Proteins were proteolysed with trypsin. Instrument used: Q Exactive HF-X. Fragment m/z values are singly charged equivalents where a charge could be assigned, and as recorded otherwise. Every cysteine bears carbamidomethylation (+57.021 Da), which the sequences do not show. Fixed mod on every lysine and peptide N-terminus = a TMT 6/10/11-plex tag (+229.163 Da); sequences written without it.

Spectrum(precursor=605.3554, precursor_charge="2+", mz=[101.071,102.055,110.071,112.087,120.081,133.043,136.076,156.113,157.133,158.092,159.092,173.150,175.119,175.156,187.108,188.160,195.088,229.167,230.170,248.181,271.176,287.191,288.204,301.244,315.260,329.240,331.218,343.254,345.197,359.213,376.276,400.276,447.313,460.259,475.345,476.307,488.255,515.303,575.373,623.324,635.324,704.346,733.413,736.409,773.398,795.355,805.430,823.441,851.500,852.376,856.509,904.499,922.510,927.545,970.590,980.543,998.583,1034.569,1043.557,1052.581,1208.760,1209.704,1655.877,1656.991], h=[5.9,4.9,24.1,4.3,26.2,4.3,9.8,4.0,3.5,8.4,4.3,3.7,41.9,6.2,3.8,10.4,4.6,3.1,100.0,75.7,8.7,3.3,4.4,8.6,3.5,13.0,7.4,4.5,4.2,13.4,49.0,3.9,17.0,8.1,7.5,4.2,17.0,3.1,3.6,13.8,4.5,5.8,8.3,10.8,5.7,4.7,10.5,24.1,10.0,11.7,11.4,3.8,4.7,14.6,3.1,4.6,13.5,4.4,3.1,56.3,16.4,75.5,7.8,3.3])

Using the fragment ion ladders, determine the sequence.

The precursor at m/z 605.3554 with charge 2+ has a neutral mass of 1208.696 Da.

y ions in order from the C-terminus, measured from water plus a proton (19.018):
y1 175.119: +156.101 = R
y2 288.204: +113.085 = L/I
y(n) 851.500: +563.296 = a gap of unknown composition
Gap between the last y ion and the whole peptide (MH+): 358.20 = E with the terminal +229.16

Stepping through the b ions from the N-terminus, beginning from a proton (1.007):
b1 359.213: +358.206 = E with the terminal +229.16
b2 460.259: +101.046 = T
b3 623.324: +163.065 = Y
b4 736.409: +113.085 = L/I
b5 823.441: +87.032 = S
b6 922.510: +99.069 = V
Difference between MH+ less water and the last b ion: 269.18 = a gap that fits L/I + R (order open)

The matched peptide reads ETYLSVLR and has a calculated mass of 1208.697 Da. Telling L from I takes more than these masses.

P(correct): 0.99
Fragment annotation: 175.119 = y1, 288.204 = y2, 851.500 = y7, 359.213 = b1, 460.259 = b2, 623.324 = b3, 736.409 = b4, 823.441 = b5, 922.510 = b6, 158.092 = y1-17, 271.176 = y2-17, 805.430 = b5-18, 904.499 = b6-18, 331.218 = a1, 1209.704 = precursor, 102.055 = Imm-E, 112.087 = Imm-R-17, 136.076 = Imm-Y, 230.170 = intact tag